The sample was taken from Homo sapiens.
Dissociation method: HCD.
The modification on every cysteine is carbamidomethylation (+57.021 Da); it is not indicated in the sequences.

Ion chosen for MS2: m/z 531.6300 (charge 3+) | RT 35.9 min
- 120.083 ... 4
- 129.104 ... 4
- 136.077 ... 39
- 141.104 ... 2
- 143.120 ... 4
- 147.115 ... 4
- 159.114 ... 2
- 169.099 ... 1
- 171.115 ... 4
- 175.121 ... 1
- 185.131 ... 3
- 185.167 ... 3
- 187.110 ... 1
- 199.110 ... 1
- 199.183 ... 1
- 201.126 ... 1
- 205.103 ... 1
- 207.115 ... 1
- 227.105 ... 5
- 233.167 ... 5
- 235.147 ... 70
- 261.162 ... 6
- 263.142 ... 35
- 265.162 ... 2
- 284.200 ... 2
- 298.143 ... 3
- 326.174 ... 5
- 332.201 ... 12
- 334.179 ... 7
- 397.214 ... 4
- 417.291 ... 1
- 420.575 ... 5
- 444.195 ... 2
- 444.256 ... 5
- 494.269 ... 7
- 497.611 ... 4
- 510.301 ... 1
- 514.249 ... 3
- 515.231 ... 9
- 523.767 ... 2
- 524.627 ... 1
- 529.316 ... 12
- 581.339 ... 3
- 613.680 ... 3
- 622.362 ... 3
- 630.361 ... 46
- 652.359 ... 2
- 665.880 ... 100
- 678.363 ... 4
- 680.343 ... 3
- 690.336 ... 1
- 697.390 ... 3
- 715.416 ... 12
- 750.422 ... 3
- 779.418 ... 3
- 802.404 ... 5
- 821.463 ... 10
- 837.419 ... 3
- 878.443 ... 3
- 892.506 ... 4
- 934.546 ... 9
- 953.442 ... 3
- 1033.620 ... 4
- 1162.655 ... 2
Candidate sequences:
1. YVAPEVLAQKPYSK (confidence 99%)
Modified residues: none
Formula: C75H117N17O21
Error: +4.5 ppm
Intensity explained: 77%
Bond coverage: 12 of 13
Stretches of unproven order: Y12-S13
Fragment matches: y_1-H2O at 129.104 | immonium Y at 136.077 | int. AP-CO at 141.104 | int. VA-CO at 143.120 | y_1 at 147.115 | int. AP at 169.099 | int. VA at 171.115 | int. LA at 185.131 | y_3++ at 199.110 | int. PE at 227.105 | a_2 at 235.147 | b_2 at 263.142 | int. VLA at 284.200 | int. APE at 298.143 | int. PEV at 326.174 | b_3 at 334.179 | y_3 at 397.214 | y_11+++ at 420.575 | y_12+++ at 444.256 | y_4 at 494.269 | int. PEVLA at 510.301 | y_5 at 622.362 | y_11++ at 630.361 | y_12++ at 665.880 | y_13++ at 715.416 | y_6 at 750.422 | y_7 at 821.463 | y_8 at 934.546 | y_9 at 1033.620 | y_10 at 1162.655